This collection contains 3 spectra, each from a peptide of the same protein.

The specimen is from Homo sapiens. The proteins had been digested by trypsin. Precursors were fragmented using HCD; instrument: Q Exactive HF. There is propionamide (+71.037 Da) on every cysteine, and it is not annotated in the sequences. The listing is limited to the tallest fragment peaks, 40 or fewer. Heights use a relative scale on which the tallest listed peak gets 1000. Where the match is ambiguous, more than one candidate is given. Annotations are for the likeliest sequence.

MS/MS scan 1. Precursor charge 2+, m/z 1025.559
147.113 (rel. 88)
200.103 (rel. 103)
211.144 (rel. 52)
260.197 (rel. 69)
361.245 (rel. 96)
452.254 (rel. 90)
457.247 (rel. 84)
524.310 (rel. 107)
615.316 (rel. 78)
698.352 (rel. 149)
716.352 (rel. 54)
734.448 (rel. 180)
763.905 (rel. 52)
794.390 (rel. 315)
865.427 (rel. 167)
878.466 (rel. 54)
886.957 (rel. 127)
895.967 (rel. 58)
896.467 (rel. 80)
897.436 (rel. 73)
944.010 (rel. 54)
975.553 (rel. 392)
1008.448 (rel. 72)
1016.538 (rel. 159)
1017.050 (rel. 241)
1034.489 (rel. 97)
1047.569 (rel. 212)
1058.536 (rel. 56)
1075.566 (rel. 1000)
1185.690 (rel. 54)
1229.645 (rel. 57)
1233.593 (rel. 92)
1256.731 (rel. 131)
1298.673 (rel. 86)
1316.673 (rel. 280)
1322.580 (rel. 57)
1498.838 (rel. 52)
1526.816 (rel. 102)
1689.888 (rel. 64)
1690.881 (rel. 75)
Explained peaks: 147.113 is y1+ +K; 260.197 is y2+ +I; 361.245 is y3+ +T; 524.310 is y4+ +Y; 734.448 is y6+ +PL; 975.553 is y9+ +PGS; 1185.690 is y11+ +PI; 1256.731 is y12+ +A; 794.390 is b7+; 865.427 is b8+ +A; 1075.566 is b10+ +PI; 1229.645 is b12+ +PG; 615.316 is b12++; 1316.673 is b13+ +S; 1526.816 is b15+ +PL; 763.905 is b15++; 1689.888 is b16+ +Y; 895.967 is b17++ +T; 1058.536 is b10-NH3+; 1298.673 is b13-H2O+; 698.352 is b14-H2O++; 886.957 is b17-H2O++; 1047.569 is a10+; 1016.538 is p-H2O++; 1017.050 is p-NH3++; 211.144 is internal PI; 452.254 is internal PIPGS; 896.467 is b17++ isotope; 1690.881 is b16+ isotope
Best candidate: RGHVTQDAPIPGSPLYTIK (0.99)

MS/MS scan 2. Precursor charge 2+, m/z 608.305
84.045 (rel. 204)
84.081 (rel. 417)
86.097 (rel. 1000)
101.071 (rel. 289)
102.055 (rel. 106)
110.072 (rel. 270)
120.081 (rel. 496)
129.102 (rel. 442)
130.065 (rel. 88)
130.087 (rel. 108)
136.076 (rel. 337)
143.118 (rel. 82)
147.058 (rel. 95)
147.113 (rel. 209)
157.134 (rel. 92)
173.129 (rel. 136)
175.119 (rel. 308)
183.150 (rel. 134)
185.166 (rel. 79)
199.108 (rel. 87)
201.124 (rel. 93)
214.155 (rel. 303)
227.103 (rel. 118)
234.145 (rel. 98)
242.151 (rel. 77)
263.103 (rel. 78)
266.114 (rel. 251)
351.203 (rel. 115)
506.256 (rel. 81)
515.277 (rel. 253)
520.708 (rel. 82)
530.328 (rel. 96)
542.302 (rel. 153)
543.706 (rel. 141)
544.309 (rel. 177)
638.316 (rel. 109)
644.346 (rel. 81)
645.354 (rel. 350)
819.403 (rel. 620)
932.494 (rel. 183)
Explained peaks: 175.119 is y1+ +R; 530.328 is y4+ +ELI; 645.354 is y5+ +D; 819.403 is y6+ +C; 932.494 is y7+ +L; 515.277 is y8++ +P; 266.114 is b3-H2O+; 102.055 is a1+; 84.045 is immonium E-H2O; 86.097 is immonium L/I
Best candidate: EGPLCDELIR (0.99)

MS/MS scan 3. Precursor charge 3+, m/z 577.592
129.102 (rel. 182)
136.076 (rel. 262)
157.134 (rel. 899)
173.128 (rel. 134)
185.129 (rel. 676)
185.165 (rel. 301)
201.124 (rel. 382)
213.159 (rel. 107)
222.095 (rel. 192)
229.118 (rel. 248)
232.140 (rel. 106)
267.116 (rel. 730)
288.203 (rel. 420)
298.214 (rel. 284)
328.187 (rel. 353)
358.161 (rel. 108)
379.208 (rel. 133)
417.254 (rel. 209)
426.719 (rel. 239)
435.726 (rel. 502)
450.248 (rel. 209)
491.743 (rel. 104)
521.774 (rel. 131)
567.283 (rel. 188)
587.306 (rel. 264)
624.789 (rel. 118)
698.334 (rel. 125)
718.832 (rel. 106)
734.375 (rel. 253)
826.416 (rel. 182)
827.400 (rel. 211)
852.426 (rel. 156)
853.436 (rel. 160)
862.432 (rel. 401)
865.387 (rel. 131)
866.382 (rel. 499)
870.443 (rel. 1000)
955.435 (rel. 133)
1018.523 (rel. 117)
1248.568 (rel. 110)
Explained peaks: 232.140 is y2+ +GR; 379.208 is y3+ +F; 450.248 is y4+ +A; 587.306 is y5+ +H; 734.375 is y6+ +F; 862.432 is y7+ +Q; 1018.523 is y9+ +GV; 567.283 is y10++ +D; 1248.568 is y11+ +D; 624.789 is y11++; 718.832 is y13++ +ST; 267.116 is a2+; 136.076 is immonium Y
Best candidate: MYSTDDGVQFHAFGR (0.99)

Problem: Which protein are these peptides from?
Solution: 116 kDa U5 small nuclear ribonucleoprotein component (EFTUD2, Q15029).

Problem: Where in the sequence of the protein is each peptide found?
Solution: MYSTDDGVQFHAFGR (481-495), EGPLCDELIR (776-785), RGHVTQDAPIPGSPLYTIK (854-872).

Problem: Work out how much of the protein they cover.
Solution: 5% coverage, from 44 of 972 residues.